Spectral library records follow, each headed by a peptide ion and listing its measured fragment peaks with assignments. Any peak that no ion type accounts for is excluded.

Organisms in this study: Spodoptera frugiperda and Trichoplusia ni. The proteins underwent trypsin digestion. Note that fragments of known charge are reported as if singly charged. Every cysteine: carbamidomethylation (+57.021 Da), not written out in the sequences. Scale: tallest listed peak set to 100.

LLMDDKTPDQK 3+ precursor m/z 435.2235
129.102	56 y1-H2O
130.086	18 y1-NH3
147.113	28 y1
199.180	100 a2
227.176	23 b2
244.128	17 y4 2+
247.075	9 internal-MD
257.161	31 y2-H2O
258.145	54 y2-NH3
275.173	40 y2
341.148	6 internal-PDQ
359.155	7 internal-DDK
416.217	8 y7 2+
473.728	17 y8 2+
487.253	76 y4
588.298	28 y5
716.399	9 y6
814.403	6 y7-NH3
831.423	23 y7
946.444	57 y8
1077.488	39 y9
Chance of being right: 99%

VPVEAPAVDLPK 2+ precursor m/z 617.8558
129.102	5 y1-H2O
147.113	5 y1
169.098	3 internal-AP
169.134	53 a2
197.129	58 b2
226.157	4 y2-H2O
244.166	39 y2
268.167	3 internal-PAV
296.197	3 b3
326.170	22 internal-PVE
357.250	13 y3
383.193	14 internal-PAVD
397.206	37 internal-PVEA
425.240	11 b4
472.276	9 y4
496.280	22 b5
739.438	90 y7
810.471	45 y8
878.461	4 b9
921.500	5 y9-H2O
939.517	98 y9
1038.582	67 y10
1135.638	100 y11
Chance of being right: 99%

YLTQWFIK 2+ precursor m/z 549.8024
120.081	7 imm. F
129.102	3 y1-H2O
136.076	82 imm. Y
147.113	14 y1
230.114	7 internal-TQ
249.160	62 a2
260.196	5 y2
277.156	13 b2
407.267	14 y3
416.195	15 internal-TQW
593.348	14 y4
704.384	6 y5-NH3
721.408	13 y5
822.450	100 y6
935.533	23 y7
Chance of being right: 99%

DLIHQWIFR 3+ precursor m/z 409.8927
120.081	7 imm. F
158.092	2 y1-NH3
159.092	8 imm. W
175.120	14 y1
201.124	100 a2
223.155	11 internal-IH-CO
251.151	33 internal-IH
266.125	12 internal-HQ
305.162	9 y2-NH3
315.144	2 internal-QW
322.188	36 y2
364.235	2 internal-LIH
379.209	9 internal-IHQ
435.274	26 y3
500.280	6 y7 2+
565.290	2 internal-IHQW
607.322	3 b5
621.351	48 y4
732.384	12 y5-NH3
749.410	97 y5
886.467	58 y6
Chance of being right: 99%